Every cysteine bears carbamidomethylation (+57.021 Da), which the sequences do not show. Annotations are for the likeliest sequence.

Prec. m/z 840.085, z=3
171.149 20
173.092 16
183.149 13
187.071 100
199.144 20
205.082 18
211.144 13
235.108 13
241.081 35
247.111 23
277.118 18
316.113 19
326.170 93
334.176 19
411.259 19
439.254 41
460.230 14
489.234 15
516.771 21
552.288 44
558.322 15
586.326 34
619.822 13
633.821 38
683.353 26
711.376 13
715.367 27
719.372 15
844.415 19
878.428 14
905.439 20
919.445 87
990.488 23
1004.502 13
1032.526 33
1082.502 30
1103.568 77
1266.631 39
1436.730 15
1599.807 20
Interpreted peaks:
y(2) +EG: 205.082
y(9): 1082.502
b(2) +VV: 199.144
b(8): 919.445
b(8)^2+: 460.230
b(9) +I: 1032.526
b(9)^2+: 516.771
b(10) +A: 1103.568
b(10)^2+: 552.288
b(11) +Y: 1266.631
b(11)^2+: 633.821
b(12)^2+ +V: 683.353
b(13) +A: 1436.730
b(14) +Y: 1599.807
y(2)-18: 187.071
y(3)-18: 316.113
a(2): 171.149
int. PL-28: 183.149
int. PL: 211.144
int. AY: 235.108
int. FE: 277.118
int. PLD: 326.170
int. AYV: 334.176
int. PLDL: 439.254
int. YPLD: 489.234
int. PLDLF: 586.326
int. PLDLFE: 715.367
Shortlist:
1. VVGEKDQYIAYVAYPLDLFEEG (prob. 0.90)
Modifications: none | Elemental formula: C118H172N24O37 | Explained intensity: 79% | Bonds covered: 9 of 21 | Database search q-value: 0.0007 | Measured neutral mass: 2517.233 Da | Cleavage: one end was not made by the enzyme | Order taken from the database: G3-Y8, P15-E20, E21-G22

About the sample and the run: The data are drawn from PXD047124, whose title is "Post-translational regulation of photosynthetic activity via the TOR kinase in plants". Material from Nicotiana benthamiana was analysed. The study asks how TOR kinase regulates the chloroplast ppGpp synthase RSH3. Proteomic runs in Nicotiana benthamiana leaves test proximity labelling of proteins by TurboID-LST8 against a TurboID-YFP control (with or without co-expressed RSH3-GFP, 30 min or 2 h biotin). They also map phosphosites on immunoprecipitated RSH3 N-terminal region-GFP after TOR inhibition with AZD-8055 or a mock control. Experimental condition: material: leaf; treatment: AZD-8055 (TOR inhibitor); dose: 10 µM. Digestion protease: trypsin. Setup: Q Exactive, HCD.